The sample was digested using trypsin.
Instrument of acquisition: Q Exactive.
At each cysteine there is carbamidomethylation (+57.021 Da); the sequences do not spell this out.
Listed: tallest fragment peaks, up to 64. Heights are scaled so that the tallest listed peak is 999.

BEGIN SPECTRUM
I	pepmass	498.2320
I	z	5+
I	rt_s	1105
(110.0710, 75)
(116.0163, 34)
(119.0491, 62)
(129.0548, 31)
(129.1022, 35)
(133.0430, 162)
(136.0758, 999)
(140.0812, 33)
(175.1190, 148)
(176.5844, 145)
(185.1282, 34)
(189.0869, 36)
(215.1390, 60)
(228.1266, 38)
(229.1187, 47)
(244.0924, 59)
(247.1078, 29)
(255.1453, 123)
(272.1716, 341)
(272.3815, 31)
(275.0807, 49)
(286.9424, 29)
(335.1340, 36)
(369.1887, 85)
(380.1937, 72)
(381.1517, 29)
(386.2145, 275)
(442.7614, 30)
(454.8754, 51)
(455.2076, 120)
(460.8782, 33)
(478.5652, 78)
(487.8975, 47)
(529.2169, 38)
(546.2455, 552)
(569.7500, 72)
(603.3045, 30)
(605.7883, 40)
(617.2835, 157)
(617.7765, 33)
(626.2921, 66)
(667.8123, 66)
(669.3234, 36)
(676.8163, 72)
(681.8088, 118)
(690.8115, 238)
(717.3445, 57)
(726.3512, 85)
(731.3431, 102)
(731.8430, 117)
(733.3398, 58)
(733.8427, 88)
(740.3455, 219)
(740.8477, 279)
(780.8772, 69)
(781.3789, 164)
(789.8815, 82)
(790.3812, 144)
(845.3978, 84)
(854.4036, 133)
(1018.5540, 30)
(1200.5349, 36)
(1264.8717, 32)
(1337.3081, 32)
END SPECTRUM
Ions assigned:
* 175.1190 = y1
* 272.1716 = y2
* 386.2145 = y3
* 546.2455 = y4
* 617.2835 = y5
* 380.1937 = b3
* 626.2921 = b10^2+
* 690.8115 = b11^2+
* 460.8782 = b11^3+
* 740.3455 = b12^2+
* 789.8815 = b13^2+
* 854.4036 = b14^2+
* 255.1453 = y2-NH3
* 369.1887 = y3-NH3
* 529.2169 = y4-NH3
* 617.7765 = b10-NH3^2+
* 681.8088 = b11-H2O^2+
* 731.3431 = b12-H2O^2+
* 780.8772 = b13-H2O^2+
* 845.3978 = b14-H2O^2+
* 215.1390 = a2
* 229.1187 = internal EV
* 244.0924 = internal NE
* 275.0807 = internal CN
* 381.1517 = internal HNE
* 110.0710 = imm. H
* 133.0430 = imm. C(cam)
* 136.0758 = imm. Y
* 731.8430 = b12-H2O^2+ M+1
* 740.8477 = b12^2+ M+1
* 790.3812 = b13^2+ M+1
Matches:
1. EIHKEEYAHNEVVEYACNPR	99%
Error: -1.9 ppm | Explained intensity: 74% | Cleavages seen: 11 of 19 | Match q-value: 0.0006 | Measured neutral mass: 2486.124 Da | Order taken from the database: E1-H3, K4-N10